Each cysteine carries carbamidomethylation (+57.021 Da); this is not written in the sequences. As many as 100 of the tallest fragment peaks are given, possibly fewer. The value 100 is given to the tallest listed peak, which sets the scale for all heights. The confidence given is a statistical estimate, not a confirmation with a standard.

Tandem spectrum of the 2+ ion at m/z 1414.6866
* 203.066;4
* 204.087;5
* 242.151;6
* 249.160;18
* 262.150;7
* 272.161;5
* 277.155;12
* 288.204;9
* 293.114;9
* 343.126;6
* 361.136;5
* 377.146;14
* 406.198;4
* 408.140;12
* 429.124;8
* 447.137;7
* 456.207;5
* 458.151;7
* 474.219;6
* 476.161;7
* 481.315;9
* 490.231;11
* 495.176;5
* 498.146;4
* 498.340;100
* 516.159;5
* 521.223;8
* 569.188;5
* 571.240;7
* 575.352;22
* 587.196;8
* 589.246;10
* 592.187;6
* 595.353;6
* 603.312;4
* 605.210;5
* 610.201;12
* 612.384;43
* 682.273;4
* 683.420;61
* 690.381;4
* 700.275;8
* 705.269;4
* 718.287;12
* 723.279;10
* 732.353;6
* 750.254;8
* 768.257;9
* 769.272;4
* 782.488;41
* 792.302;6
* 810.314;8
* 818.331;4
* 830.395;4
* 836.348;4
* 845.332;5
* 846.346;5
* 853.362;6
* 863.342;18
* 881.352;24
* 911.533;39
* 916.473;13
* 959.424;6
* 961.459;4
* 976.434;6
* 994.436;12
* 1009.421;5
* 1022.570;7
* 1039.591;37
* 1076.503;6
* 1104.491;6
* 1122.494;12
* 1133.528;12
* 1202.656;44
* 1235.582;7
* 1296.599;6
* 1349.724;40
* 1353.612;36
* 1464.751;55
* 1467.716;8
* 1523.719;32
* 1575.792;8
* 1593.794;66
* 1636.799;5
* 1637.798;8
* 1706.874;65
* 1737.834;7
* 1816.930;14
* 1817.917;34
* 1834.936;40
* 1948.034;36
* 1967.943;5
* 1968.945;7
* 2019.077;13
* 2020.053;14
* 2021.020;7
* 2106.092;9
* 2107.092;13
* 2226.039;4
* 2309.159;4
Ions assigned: 288.204: y2 +LR, 498.340: y4 +PL, 612.384: y5 +N, 683.420: y6 +A, 782.488: y7 +V, 911.533: y8 +E, 1039.591: y9 +Q, 1202.656: y10 +Y, 1349.724: y11 +F, 1464.751: y12 +D, 1593.794: y13 +E, 1706.874: y14 +L, 1834.936: y15 +Q, 1948.034: y16 +L, 2106.092: y18 +SA, 277.155: b2 +IY, 406.198: b3 +E, 521.223: b4 +D, 723.279: b6 +SD, 810.314: b7 +S, 881.352: b8 +A, 994.436: b9 +L, 1122.494: b10 +Q, 1235.582: b11 +L, 481.315: y4-NH3, 595.353: y5-NH3, 1022.570: y9-NH3, 1575.792: y13-H2O, 1816.930: y15-H2O, 1817.917: y15-NH3, 705.269: b6-H2O, 792.302: b7-H2O, 863.342: b8-H2O, 976.434: b9-H2O, 1104.491: b10-H2O, 249.160: a2, 853.362: a8, 203.066: internal-DS, 242.151: internal-LQ, 272.161: internal-SAL, 293.114: internal-YE, 361.136: internal-SDSA, 408.140: internal-YED, 447.137: internal-EDSD, 495.176: internal-YEDS, 2107.092: y18 M+1
Candidate: IYEDSDSALQLEDFYQEVANPLLR, 0.99
Modified residues: none; Formula: C126H190N30O44; Calculated mass: 2827.3552 Da; Precursor error: +1.2 ppm; Cleavages seen: 19 of 23; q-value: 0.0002

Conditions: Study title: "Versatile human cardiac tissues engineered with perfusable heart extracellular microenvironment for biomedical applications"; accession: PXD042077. This sample is of Sus scrofa domesticus origin. Recorded for this sample: material: decellularized heart extracellular matrix hydrogel. Digested with trypsin. Which instrument and fragmentation? Q Exactive HF and HCD.